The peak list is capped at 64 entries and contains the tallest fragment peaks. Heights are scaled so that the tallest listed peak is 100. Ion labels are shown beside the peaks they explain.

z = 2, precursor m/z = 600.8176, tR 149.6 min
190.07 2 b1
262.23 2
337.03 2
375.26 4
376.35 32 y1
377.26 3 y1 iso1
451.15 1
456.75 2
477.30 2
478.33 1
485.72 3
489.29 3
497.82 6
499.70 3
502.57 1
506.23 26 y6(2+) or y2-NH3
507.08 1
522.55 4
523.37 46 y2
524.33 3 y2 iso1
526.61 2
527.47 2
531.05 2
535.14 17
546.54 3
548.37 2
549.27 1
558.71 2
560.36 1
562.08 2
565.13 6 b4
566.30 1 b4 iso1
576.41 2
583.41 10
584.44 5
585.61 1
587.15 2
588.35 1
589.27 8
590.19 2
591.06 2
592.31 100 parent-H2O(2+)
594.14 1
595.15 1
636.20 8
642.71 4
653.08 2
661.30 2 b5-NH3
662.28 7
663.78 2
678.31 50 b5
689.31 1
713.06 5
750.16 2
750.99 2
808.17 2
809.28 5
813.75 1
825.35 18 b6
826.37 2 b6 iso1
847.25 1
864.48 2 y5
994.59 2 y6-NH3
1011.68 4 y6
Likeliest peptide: (ac)-M(ox)FNNLFK(tmt)
Confidence: 0.99
Calculated mass: 1199.6212 Da; Bond coverage: 5 of 6; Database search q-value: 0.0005; Organism: Paratrimastix pyriformis; Observed mass: 1199.621 Da

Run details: The origin of the sample is Paratrimastix pyriformis. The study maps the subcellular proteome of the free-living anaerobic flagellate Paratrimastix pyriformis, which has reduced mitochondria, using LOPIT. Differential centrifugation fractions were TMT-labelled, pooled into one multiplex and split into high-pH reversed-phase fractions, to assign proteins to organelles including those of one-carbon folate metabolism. Experimental condition: material: cells; tmt channels: differential centrifugation subcellular fractions (LOPIT). Digestion protease: trypsin. The fragmentation method was CID, and the measurements were made on Orbitrap Fusion. Expect fragment mass errors of up to 0.5 m/z.